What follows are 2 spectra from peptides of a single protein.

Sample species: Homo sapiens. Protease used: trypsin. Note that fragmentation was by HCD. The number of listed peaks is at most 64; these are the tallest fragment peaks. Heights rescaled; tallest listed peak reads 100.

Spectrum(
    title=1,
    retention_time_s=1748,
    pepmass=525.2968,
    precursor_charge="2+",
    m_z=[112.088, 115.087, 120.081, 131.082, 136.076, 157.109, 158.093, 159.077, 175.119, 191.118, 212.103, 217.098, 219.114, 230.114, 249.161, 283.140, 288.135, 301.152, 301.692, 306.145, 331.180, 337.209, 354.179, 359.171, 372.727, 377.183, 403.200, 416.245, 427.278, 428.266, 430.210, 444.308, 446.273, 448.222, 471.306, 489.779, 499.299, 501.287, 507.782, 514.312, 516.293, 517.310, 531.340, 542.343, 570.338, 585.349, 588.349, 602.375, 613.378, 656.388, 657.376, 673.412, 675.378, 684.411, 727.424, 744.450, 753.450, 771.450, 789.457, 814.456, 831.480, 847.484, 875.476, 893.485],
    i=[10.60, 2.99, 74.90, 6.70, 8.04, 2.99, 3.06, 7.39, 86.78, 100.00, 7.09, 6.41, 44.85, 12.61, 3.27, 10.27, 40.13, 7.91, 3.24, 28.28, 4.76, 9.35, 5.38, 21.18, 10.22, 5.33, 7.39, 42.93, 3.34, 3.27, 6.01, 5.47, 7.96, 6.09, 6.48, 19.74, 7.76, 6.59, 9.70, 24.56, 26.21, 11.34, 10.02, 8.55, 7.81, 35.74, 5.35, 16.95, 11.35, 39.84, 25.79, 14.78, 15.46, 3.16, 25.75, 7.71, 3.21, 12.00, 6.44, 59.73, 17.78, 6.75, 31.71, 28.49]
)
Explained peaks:
ion	m/z
imm(R-NH3)	112.088
imm(F)	120.081
SA-CO internal	131.082
y1-H2O+	157.109
y1-NH3+	158.093
SA internal	159.077
y1+	175.119
a2+	191.118
SAA-H2O internal	212.103
b2+	219.114
SAA internal	230.114
b3-H2O+	288.135
SAAA internal	301.152
y5++	301.692
b3+	306.145
y6++	337.209
b4-H2O+	359.171
y7++	372.727
b4+	377.183
y8++	416.245
y3-NH3+	427.278
ASLR internal	428.266
b5-H2O+	430.210
y3+	444.308
b5+	448.222
y9++	489.779
y4-NH3+	514.312
precursor-H2O++	516.293
y4+	531.340
y5-NH3+	585.349
y5+	602.375
y6-NH3+	656.388
y6+	673.412
y7-NH3+	727.424
y7+	744.450
y8-NH3+	814.456
y8+	831.480
a9+	847.484
b9+	875.476
Shortlist:
  AFSAAASLRR	high, 99%

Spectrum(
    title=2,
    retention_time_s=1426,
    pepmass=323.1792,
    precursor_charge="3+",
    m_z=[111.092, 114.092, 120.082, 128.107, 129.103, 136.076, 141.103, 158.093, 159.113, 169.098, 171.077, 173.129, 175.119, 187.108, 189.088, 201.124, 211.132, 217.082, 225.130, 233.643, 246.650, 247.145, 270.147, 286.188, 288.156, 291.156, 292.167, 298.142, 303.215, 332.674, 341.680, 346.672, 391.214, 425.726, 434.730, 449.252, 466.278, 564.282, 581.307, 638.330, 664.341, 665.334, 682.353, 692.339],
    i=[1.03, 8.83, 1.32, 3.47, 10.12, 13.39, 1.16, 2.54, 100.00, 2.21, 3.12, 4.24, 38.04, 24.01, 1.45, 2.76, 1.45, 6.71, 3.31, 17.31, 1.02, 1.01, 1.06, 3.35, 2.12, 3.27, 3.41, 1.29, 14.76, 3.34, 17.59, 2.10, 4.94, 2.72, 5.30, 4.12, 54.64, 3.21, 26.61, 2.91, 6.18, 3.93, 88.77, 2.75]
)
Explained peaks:
ion	m/z
imm(Y)	136.076
y1-NH3+	158.093
a2+	159.113
b2-H2O+	169.098
VT-CO internal	173.129
y1+	175.119
b2+	187.108
TD-CO internal	189.088
VT internal	201.124
TD internal	217.082
y3-NH3++	225.130
y3++	233.643
SVT-H2O internal	270.147
y2-NH3+	286.188
SVT internal	288.156
y4++	291.156
YK internal	292.167
y2+	303.215
y5-H2O++	332.674
y5++	341.680
y6++	391.214
y7-H2O++	425.726
y7++	434.730
y3-NH3+	449.252
y3+	466.278
y4-NH3+	564.282
y4+	581.307
y5-H2O+	664.341
y5-NH3+	665.334
y5+	682.353
Shortlist:
  VSVTDYKR	high, 99%

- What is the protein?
  Adenylyltransferase and sulfurtransferase MOCS3 (MOCS3, O95396).

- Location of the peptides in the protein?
  AFSAAASLRR (138-147), VSVTDYKR (336-343).

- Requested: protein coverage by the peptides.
  18 of 460 residues, which is 4%.